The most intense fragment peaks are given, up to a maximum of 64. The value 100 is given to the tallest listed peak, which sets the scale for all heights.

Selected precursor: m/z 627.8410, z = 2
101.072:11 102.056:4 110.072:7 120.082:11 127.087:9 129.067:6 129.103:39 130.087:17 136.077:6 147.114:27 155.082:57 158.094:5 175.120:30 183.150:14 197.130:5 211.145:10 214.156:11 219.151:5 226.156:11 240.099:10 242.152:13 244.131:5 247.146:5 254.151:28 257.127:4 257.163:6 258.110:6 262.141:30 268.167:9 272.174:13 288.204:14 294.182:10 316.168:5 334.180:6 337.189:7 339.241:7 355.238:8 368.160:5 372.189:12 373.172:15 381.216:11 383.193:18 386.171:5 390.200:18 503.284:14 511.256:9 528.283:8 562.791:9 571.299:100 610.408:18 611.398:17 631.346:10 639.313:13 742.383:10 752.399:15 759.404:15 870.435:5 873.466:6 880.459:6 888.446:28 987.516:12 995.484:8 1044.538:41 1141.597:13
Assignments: y1 +K 147.114, y2 +D 262.141, y3 +Q 390.200, y4 +I 503.284, y5 +Q 631.346, y6 +Q 759.404, y7 +E 888.446, y8 +V 987.516, y9 +G 1044.538, y10 +P 1141.597, y10²⁺ 571.299, b2 +IP 211.145, b3 +G 268.167, b7 752.399, y1-H2O 129.103, y1-NH3 130.087, y2-H2O 244.131, y3-H2O 372.189, y3-NH3 373.172, y6-NH3 742.383, y7-H2O 870.435, y10-NH3²⁺ 562.791, a2 183.150, int PG-CO 127.087, int PG 155.082, int QI-CO 214.156, int EQ-H2O 240.099, int QI 242.152, int PGV 254.151, int QQ 257.127, int EQ 258.110, int EQQ-H2O 368.160, int PGVE 383.193, int EQQ 386.171, int PGVEQ 511.256, int PGVEQQ 639.313, immonium Q 101.072, immonium E 102.056
Best match: IPGVEQQIQDK (secure)
PTMs: none
Formula: C54H91N15O19
Calculated mass: 1253.6616 Da
Share of listed intensity explained: 74%
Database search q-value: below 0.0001
Protein match: NADH-ubiquinone oxidoreductase (CAALFM_CR02620CA, Q5A222)
Position in protein: 135-145
Protein's organism: Candida albicans
Order not shown by the fragments: none

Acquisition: This one is from Candida albicans. Experimental condition: material: isolated mitochondria; extract: FASP trypsin digest. The peptides result from digestion with trypsin. The instrument was LTQ Orbitrap Elite, and the fragmentation method was HCD.